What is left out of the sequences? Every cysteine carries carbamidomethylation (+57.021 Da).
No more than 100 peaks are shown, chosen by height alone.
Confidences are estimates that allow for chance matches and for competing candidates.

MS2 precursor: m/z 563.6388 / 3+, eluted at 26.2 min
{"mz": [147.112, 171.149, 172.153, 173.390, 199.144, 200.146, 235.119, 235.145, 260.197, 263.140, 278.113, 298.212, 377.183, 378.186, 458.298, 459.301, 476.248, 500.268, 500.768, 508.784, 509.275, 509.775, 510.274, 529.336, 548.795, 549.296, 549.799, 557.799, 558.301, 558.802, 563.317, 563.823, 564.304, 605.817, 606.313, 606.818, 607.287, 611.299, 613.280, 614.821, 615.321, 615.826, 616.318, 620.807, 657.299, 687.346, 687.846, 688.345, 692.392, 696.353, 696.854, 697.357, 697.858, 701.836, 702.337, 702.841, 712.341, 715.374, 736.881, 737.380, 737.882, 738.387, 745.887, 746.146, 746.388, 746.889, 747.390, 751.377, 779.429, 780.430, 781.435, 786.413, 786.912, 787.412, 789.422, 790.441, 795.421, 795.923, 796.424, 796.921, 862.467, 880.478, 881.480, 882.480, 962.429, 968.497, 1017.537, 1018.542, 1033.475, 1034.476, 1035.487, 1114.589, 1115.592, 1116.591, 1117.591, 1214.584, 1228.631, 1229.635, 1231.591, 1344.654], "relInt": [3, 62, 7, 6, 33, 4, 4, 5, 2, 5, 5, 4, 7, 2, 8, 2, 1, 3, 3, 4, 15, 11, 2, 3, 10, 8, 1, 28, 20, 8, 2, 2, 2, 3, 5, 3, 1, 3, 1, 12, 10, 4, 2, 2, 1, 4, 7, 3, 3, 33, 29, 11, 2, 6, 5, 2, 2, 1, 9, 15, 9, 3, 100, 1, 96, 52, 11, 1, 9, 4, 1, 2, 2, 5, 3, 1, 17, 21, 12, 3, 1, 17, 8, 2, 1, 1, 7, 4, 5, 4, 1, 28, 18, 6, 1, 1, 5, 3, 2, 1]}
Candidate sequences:
- VVVYNPHTSYAPTLK - confident, 99%
Chemical formula: C79H121N19O22
Precursor error: +0.7 ppm
Cleavages seen: 13 of 14
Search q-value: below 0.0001
Protein: Molybdate ABC transporter periplasmic substrate-binding protein (FEAC_29540, A0A0D8FQA8)
Location: 103-117
Termini: one end was not made by the enzyme
Order not shown by the fragments: P12-T13
Fragment matches: y1 at 147.11; y2 at 260.20; y4 at 458.30; y5 at 529.34; y6 at 692.39; y7 at 779.43; y8 at 880.48; y9 at 1017.54; y9++ at 509.28; y10 at 1114.59; y10++ at 557.80; y11 at 1228.63; y11++ at 614.82; y12++ at 696.35; y13++ at 745.89; y14++ at 795.42; b2 at 199.14; b3 at 298.21; y8-H2O at 862.47; y9-H2O++ at 500.27; y10-H2O++ at 548.80; y11-H2O++ at 605.82; y12-H2O++ at 687.35; y13-H2O++ at 736.88; y13-NH3++ at 737.38; y14-H2O++ at 786.41; y14-NH3++ at 786.91; b11-NH3 at 1214.58; a2 at 171.15; PH internal at 235.12; VY-CO internal at 235.15; VY internal at 263.14; YN internal at 278.11; VYN internal at 377.18; VVYN internal at 476.25; PHTSYA internal at 657.30; a2 iso1 at 172.15; b2 iso1 at 200.15; VYN internal iso1 at 378.19; y4 iso1 at 459.30; y9-H2O++ iso1 at 500.77; y9++ iso1 at 509.78; y9++ iso2 at 510.27; y10-H2O++ iso1 at 549.30; y10-H2O++ iso2 at 549.80; y10++ iso1 at 558.30; y10++ iso2 at 558.80; y11-H2O++ iso1 at 606.31; y11-H2O++ iso2 at 606.82; y11++ iso1 at 615.32; y11++ iso2 at 615.83; y12++ iso1 at 696.85; y12++ iso2 at 697.36; y12++ iso3 at 697.86; y13-NH3++ iso1 at 737.88; y13-NH3++ iso2 at 738.39; y13++ iso1 at 746.39; y13++ iso2 at 746.89; y13++ iso3 at 747.39; y7 iso1 at 780.43; y7 iso2 at 781.44; y14-NH3++ iso1 at 787.41; y14++ iso1 at 795.92; y14++ iso2 at 796.42; y14++ iso3 at 796.92; y8 iso1 at 881.48; y8 iso2 at 882.48; y9 iso1 at 1018.54; y10 iso1 at 1115.59; y10 iso2 at 1116.59; y10 iso3 at 1117.59; y11 iso1 at 1229.64

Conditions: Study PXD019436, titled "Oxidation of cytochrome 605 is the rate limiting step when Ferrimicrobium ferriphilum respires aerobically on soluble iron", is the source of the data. The origin of the sample is Ferrimicrobium acidiphilum DSM 19497. The protease here was trypsin. Recorded with HCD fragmentation (instrument: Orbitrap Fusion).